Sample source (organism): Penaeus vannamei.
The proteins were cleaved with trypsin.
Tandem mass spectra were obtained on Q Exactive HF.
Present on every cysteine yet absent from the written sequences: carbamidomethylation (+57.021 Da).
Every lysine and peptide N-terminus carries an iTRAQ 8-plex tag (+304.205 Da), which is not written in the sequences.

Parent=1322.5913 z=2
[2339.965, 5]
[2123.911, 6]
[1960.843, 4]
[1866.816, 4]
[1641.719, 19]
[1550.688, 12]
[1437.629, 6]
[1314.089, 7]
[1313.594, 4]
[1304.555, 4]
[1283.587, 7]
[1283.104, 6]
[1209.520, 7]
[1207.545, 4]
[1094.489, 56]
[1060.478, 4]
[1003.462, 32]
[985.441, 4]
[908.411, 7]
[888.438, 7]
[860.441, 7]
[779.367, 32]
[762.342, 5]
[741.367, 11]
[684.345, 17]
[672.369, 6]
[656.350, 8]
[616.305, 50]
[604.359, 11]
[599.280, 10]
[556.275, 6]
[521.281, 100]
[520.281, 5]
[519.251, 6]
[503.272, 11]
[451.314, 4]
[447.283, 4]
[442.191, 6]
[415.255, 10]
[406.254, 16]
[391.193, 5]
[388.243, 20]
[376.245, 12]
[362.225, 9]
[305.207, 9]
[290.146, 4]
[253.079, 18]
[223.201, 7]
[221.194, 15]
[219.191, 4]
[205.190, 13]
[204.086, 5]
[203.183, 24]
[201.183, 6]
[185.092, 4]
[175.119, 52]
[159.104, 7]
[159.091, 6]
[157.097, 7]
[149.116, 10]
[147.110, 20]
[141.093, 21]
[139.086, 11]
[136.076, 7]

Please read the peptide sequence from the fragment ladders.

Precursor m/z 1322.5913, charge 2+, neutral mass 2643.168 Da.

The y ladder begins at 19.018 (water plus a proton) and is read from the C-terminus:
y1 175.119: +156.101 = R
y2 290.146: +115.027 = D
y3 391.193: +101.047 = T
y? 519.251: +128.058 = a gap (could be Q, or A + G, in either order)
y? 616.305: +97.054 = P
y? 779.367: +163.062 = Y
y? 908.411: +129.044 = E
y? 1094.489: +186.078 = W
y? 1209.520: +115.031 = D
y? 1437.629: +228.109 = a gap (could be D + L/I, or E + V, or M + P, in either order)
y? 1641.719: +204.090 = a gap (could be F + G, in either order)
y? 1960.843: +319.124 = a gap (residues unknown)
y? 2123.911: +163.068 = Y
From the end of the y ladder to the whole peptide (MH+): 520.26 = a gap (could be D + T, or E + S, after taking off the terminal +304.21, in either order)

b ions: N-terminus first, starting mass one proton (1.007):
b1 406.254: +405.247 = T with the terminal +304.21
b2 521.281: +115.027 = D
b3 684.345: +163.064 = Y
b4 741.367: +57.022 = G
b5 888.438: +147.071 = F
b6 1003.462: +115.024 = D
b7 1060.478: +57.016 = G
b8 1207.545: +147.067 = F
b? 1550.688: +343.143 = a gap (residues unknown)

Reading, N- to C-terminus: TDYGFDGF{228.109}DWEYP{128.058}TDR (unresolved stretches are given as masses).

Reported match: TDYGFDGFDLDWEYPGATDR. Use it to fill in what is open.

228.109: DL, 228.111 by calculation
128.058: GA, 128.059 by calculation
Calculated mass 2643.171 Da; observed 2643.168 Da.

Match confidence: confident
Explained peaks: 175.119 (y1), 290.146 (y2), 391.193 (y3), 519.251 (y5), 616.305 (y6), 779.367 (y7), 908.411 (y8), 1094.489 (y9), 1209.520 (y10), 1437.629 (y12), 1641.719 (y14), 1960.843 (y17), 2123.911 (y18), 406.254 (b1), 521.281 (b2), 684.345 (b3), 741.367 (b4), 888.438 (b5), 1003.462 (b6), 1060.478 (b7), 1207.545 (b8), 1550.688 (b11), 599.280 (y6-NH3), 762.342 (y7-NH3), 503.272 (b2-H2O), 985.441 (b6-H2O), 1304.555 (b9-H2O), 656.350 (a3), 860.441 (a5), 1313.594 (p-H2O²⁺), 1314.089 (p-NH3²⁺), 442.191 (internal PGATD), 136.076 (immonium Y), 159.091 (immonium W)